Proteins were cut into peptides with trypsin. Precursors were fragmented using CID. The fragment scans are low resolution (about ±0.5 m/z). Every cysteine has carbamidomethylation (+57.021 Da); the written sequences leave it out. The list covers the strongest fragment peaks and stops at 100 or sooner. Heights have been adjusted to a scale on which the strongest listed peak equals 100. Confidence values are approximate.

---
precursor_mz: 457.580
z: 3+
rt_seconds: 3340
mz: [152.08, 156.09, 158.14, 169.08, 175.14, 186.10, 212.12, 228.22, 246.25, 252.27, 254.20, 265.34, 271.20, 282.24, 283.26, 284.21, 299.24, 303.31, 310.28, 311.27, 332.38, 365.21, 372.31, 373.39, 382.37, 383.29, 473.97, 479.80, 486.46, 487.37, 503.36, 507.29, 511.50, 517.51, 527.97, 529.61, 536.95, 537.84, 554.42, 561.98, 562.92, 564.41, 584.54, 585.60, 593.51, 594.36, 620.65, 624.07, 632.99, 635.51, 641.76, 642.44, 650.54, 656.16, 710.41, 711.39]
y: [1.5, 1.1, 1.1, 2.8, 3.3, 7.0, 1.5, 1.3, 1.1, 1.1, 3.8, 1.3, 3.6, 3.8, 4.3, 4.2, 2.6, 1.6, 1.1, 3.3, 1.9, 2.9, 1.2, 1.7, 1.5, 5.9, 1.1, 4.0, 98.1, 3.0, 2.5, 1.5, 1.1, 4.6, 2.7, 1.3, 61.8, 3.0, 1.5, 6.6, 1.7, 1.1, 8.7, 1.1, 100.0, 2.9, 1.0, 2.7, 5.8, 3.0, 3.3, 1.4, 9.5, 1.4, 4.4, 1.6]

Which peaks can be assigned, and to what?
b2-NH3 = 169.08, b2 = 186.10, a3 = 271.20, b3-NH3 = 282.24, b3 = 299.24, b4-NH3 = 383.29, y8²⁺ = 486.46, y4 = 503.36, y9²⁺ = 536.95, y10-H2O²⁺ = 584.54, y10²⁺ = 593.51, y11²⁺ = 650.54

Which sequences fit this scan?
ANLTPELEAERK 99%

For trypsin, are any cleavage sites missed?
1, C-terminal to R11.

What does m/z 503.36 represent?
The identity of the m/z 503.36 peak is y4: the last 4 residues (AERK), charge 1+.

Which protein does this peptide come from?
SpoVR family protein (B9G79_17170, A0A1Z3NCL0, Bdellovibrio bacteriovorus), residues 2 to 13 (other genes whose proteins hold it: 3).

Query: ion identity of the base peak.
The peak at m/z 593.51 is y10²⁺: the last 10 residues (LTPELEAERK), charge 2+.